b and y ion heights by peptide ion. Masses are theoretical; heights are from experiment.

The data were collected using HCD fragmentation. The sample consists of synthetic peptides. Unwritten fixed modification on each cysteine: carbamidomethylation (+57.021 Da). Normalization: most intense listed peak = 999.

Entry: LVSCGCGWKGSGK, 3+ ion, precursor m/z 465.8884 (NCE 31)
147.113 439 y1
204.134 118 y2
213.160 232 b2
291.166 39 y3
348.188 208 y4
440.211 68 y8++
460.222 97 b4
468.721 190 y9++
476.283 166 y5
548.737 994 y10++
592.253 999 y11++
641.787 188 y12++
719.383 240 y7
879.414 109 y8
936.436 462 y9
1096.466 96 y10

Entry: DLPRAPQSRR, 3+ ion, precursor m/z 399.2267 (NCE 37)
166.114 21 y2++
175.119 999 y1
209.630 36 y3++
229.118 63 b2
322.185 175 y5++
331.220 22 y2
357.704 321 y6++
418.252 83 y3
482.272 85 b4
484.281 373 y8++
511.281 60 b9++
546.311 31 y4
553.309 61 b5
643.363 107 y5
714.401 85 y6
778.421 34 b7

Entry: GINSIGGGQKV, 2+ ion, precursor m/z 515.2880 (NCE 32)
118.086 23 y1
171.113 258 b2
246.181 200 y2
285.156 136 b3
329.698 7 y7++
372.188 157 b4
374.240 25 y3
430.235 13 y9++
431.261 53 y4
485.272 14 b5
488.283 120 y5
545.304 999 y6
656.336 3 b8
658.388 278 y7
745.420 277 y8
784.395 5 b9
859.463 459 y9

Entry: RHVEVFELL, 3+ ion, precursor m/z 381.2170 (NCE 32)
132.102 579 y1
197.121 35 b3++
245.186 36 y2
261.643 383 b4++
294.167 109 b2
311.177 260 b5++
393.236 62 b3
522.278 893 b4
620.365 39 y5
621.347 999 b5
768.415 390 b6
897.458 370 b7

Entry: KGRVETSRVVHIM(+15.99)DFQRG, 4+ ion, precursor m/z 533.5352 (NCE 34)
186.124 12 b2
232.140 20 y2
360.199 46 y3
385.169 27 y6++
417.242 120 b11+++
441.711 88 y7++
454.937 49 b12+++
457.762 27 b8++
503.949 36 b13+++
507.267 145 y4
521.268 72 y13+++
542.291 55 b14+++
556.830 108 b10++
570.336 40 b5
597.305 34 y15+++
622.294 264 y5
625.360 999 b11++
668.346 21 y17+++
681.902 36 b12++

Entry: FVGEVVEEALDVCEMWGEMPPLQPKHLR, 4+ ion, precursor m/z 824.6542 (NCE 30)
175.119 203 y1
185.124 99 y4+++
247.144 187 b2
288.203 58 y2
433.208 86 b4
543.333 959 y9++
608.853 246 y10++
631.345 155 b6
650.410 147 y5
673.374 198 y11++
701.885 999 y12++
760.388 114 b7
794.924 539 y13++
860.445 267 y14++
889.430 106 b8
924.966 124 y15++
960.467 189 b9
1004.981 219 y16++
1085.658 237 y9
1188.578 206 b11